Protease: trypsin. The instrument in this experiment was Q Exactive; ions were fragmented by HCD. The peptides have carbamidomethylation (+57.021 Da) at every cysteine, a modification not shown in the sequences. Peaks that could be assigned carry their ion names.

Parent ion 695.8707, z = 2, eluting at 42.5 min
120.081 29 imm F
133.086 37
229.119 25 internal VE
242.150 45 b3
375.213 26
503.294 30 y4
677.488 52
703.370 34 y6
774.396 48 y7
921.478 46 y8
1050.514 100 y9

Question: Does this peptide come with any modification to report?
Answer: Modifications to report: none.

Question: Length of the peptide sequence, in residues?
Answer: It contains 13 residues.

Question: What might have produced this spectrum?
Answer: AGIVEFAEALSQR
Match confidence: high